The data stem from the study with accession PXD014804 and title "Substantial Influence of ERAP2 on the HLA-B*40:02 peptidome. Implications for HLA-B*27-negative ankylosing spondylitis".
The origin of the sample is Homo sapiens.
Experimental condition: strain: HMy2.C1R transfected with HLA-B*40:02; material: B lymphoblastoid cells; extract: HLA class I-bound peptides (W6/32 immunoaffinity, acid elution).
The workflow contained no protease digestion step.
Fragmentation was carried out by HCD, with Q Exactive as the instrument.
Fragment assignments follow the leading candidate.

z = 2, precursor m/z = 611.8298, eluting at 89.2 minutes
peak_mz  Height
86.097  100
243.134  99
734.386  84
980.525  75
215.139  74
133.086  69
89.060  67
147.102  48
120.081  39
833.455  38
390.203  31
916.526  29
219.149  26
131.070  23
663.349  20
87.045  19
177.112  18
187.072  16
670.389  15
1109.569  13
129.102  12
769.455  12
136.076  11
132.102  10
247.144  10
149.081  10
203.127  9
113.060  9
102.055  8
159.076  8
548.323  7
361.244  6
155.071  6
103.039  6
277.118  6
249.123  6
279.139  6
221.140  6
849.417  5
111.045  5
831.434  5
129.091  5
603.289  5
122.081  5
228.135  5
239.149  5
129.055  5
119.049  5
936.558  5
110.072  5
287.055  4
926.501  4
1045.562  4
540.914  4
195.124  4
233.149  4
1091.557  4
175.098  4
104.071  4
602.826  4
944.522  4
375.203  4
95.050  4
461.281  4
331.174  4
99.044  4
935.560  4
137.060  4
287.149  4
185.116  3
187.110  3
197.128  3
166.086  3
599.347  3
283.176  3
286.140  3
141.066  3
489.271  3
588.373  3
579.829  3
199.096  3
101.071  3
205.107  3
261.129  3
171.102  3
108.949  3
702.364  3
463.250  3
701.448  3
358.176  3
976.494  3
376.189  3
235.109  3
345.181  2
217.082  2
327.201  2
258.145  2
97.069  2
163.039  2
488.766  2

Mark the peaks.
86.10	imm. L/I
243.13	b2
734.39	y6
980.53	y8
215.14	a2
120.08	imm. F
833.46	y7
390.20	b3
916.53	a8
219.15	int(FV-28)
663.35	y5
670.39	y6-64
1109.57	y9
769.46	y7-64
132.10	y1
247.14	int(FV)
102.06	imm. E
548.32	y4
277.12	int(EF)
249.12	int(EF-28)
279.14	y2
831.43	b7
1045.56	y9-64
1091.56	b9
602.83	parent-18^2+
944.52	b8
489.27	b4
579.83	parent-64^2+
261.13	y2-18
358.18	int(EFV-18)
376.19	int(EFV)

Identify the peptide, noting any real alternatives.
IEFVADRLM(+15.99)L
Assignment confidence: 0.99
Probably co-isolated: GEVSFINIKTL (2+, m/z 610.85): b2 187.07, y2 233.15, b3 286.14, y3 361.24, y5 588.37, y8 935.56